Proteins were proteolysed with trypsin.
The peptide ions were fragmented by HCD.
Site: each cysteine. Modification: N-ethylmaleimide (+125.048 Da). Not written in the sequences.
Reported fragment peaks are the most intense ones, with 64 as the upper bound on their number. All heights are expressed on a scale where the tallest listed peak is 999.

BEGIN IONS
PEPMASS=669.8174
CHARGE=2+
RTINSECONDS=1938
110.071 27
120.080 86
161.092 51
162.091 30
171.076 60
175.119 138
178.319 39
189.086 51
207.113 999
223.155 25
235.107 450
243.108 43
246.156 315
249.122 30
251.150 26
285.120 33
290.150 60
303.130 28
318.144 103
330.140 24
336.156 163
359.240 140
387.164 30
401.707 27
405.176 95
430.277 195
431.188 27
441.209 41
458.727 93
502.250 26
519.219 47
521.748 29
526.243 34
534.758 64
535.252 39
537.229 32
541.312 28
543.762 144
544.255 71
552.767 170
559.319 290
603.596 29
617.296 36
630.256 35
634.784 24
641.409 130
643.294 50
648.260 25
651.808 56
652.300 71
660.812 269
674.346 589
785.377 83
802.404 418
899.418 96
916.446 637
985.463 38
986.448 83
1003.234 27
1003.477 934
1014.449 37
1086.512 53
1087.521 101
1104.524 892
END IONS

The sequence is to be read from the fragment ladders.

The precursor at m/z 669.8174 with charge 2+ has a neutral mass of 1337.620 Da.

y series (read from the C-terminus; start 19.018, water plus a proton):
y1 175.119: +156.101 = R
y2 246.156: +71.037 = A
y3 359.240: +113.084 = L/I
y4 430.277: +71.037 = A
y5 559.319: +129.042 = E
y6 674.346: +115.027 = D
y7 802.404: +128.058 = Q
y8 916.446: +114.042 = N
y9 1003.477: +87.031 = S
y10 1104.524: +101.047 = T
Subtract the last y ion from the whole peptide (MH+): 234.10 = a gap (could be A + Y, or F + S, or H + P, in either order)

b ions read from the N-terminal end; the starting point is a proton (1.007):
b2 235.107: +234.100 = a gap (could be A + Y, or F + S, or H + P, in either order)
b3 336.156: +101.049 = T
b5 537.229: +201.073 = a gap (could be N + S, in either order)

These steps get as far as {234.100}TSNQDEALAR, leaving the gaps open. L = Leu or Ile.

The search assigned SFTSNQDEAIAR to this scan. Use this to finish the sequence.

SF weighs 234.100, for the gap of 234.100.
Calculated mass 1337.621 Da; observed 1337.620 Da.

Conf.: almost certain
Peak labels: {"imm. F": 120.080, "int. TS-CO": 161.092, "int. TS-H2O": 171.076, "y1": 175.119, "int. TS": 189.086, "a2": 207.113, "b2": 235.107, "int. NQ": 243.108, "y2": 246.156, "int. FT": 249.122, "int. TSN-H2O": 285.120, "int. TSN": 303.130, "b3-H2O": 318.144, "int. SNQ": 330.140, "b3": 336.156, "y3": 359.240, "y7^2+": 401.707, "b4-H2O": 405.176, "y4": 430.277, "int. TSNQ": 431.188, "y8^2+": 458.727, "b5-H2O": 519.219, "b5": 537.229, "y5-H2O": 541.312, "y10-H2O^2+": 543.762, "y10-NH3^2+": 544.255, "y10^2+": 552.767, "y5": 559.319, "y11-H2O^2+": 617.296, "b6-NH3": 648.260, "prec-H2O^2+": 660.812, "y6": 674.346, "y7-NH3": 785.377, "y7": 802.404, "y8-NH3": 899.418, "y8": 916.446, "y9-H2O": 985.463, "y9-NH3": 986.448, "y9": 1003.477, "y10-H2O": 1086.512, "y10": 1104.524}